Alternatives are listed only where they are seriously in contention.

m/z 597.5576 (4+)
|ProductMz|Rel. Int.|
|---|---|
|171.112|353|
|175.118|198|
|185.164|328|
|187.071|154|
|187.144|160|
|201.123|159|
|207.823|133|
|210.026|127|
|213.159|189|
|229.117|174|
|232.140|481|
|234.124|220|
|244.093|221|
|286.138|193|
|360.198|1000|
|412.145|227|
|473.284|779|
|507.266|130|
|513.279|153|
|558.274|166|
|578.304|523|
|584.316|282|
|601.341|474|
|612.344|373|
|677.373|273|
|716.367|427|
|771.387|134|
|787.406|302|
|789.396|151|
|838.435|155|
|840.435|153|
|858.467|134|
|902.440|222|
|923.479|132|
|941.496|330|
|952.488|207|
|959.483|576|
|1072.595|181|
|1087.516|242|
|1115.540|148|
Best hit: AVITKDETTIVEGAGDADQIQGR (confidence 99%)
Modifications: none
Intensity explained: 64%
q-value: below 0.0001
Source protein: Chaperonin GroEL (groEL, A0A9R0UDX7)
Species: Amycolatopsis mediterranei
Observed mass: 2386.201 Da
Annotated peaks: 171.112 b2, 175.118 y1, 185.164 int(VI-CO), 187.071 int(EG), 201.123 int(VE-CO), 213.159 int(VI), 229.117 int(VE), 232.140 y2, 244.093 int(DQ), 286.138 int(VEG), 360.198 y3, 473.284 y4, 584.316 y5-NH3, 601.341 y5, 716.367 y6, 787.406 y7, 840.435 b8-H2O, 858.467 b8, 902.440 y8, 941.496 b9-H2O, 1072.595 b10, 1087.516 y11
Looks chimeric with: RVEQVPENYVAANFR (3+, m/z 597.97): 507.266 y4, 513.279 b4, 578.304 y5, 612.344 b5, 677.373 y6, 952.488 b8, 1115.540 b9

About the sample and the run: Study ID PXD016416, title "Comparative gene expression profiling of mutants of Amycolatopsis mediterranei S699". Sample: Amycolatopsis mediterranei S699. The sample: material: cells. Protein cleavage by trypsin. MS used: Q Exactive.